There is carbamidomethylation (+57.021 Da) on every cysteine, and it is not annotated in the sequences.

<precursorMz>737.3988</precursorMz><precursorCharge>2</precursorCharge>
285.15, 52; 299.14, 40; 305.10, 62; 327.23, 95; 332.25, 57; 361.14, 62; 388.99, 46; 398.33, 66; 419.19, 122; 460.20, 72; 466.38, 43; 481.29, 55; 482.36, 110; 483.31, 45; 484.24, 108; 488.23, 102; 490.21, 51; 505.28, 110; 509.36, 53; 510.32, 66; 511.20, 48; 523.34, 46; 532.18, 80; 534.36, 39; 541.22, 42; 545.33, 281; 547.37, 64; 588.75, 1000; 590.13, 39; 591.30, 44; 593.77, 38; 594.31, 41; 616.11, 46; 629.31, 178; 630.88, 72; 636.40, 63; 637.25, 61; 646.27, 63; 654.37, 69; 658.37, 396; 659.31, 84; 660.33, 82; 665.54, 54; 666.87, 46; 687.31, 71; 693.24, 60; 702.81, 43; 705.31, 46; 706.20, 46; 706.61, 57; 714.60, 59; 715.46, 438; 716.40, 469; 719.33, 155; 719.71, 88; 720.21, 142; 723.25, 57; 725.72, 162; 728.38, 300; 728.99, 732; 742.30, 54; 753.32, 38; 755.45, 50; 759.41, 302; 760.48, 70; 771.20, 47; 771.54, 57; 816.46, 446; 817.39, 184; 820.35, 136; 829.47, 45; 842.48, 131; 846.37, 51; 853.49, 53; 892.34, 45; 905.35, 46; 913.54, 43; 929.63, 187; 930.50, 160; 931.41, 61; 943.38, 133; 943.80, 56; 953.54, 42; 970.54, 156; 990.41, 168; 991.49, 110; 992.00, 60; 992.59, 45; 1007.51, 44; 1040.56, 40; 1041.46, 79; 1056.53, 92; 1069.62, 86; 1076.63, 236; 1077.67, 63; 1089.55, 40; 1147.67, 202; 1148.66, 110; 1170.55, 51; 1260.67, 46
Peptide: AAALAM[+15.9949]LTPLAEASK
Confidence in the match: 0.99
Close rivals: -
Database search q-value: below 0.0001
Protein match: Thioredoxin domain-containing protein (AB1Y20_001130, A0AB34KCP5)
Location: 314-328
Order not fixed by the main ion series: P9-L10, E12-K15
Assignments: 816.46 [y(8)], 715.46 [y(7)], 658.37 [b(7)], 759.41 [b(8)], 728.38 [parent-H2O 2+], 545.33 [b(6)], 1076.63 [y(10)], 1147.67 [y(11)], 929.63 [y(9)], 817.39 [y(8) iso1], 505.28 [y(5)], 1148.66 [y(11) iso1], 488.23 [y(5)-NH3], 327.23 [b(4)], 659.31 [b(7) iso1], 760.48 [b(8) iso1], 398.33 [b(5)], 1077.67 [y(10) iso1], 1260.67 [y(12)], 1040.56 [b(11)]

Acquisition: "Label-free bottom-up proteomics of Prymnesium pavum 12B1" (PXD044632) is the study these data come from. Sample organism: Prymnesium parvum. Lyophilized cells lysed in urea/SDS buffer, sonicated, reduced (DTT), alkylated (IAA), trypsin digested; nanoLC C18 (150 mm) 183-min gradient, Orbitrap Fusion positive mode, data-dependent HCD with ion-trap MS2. Recorded for this sample: strain: 12B1; material: lyophilized cell pellet; extract: tryptic peptides (urea/SDS lysate). Peptides were generated by digestion with trypsin. Which instrument and fragmentation? Orbitrap Fusion and CID. Fragments were measured at unit resolution, so match them within 0.5 m/z.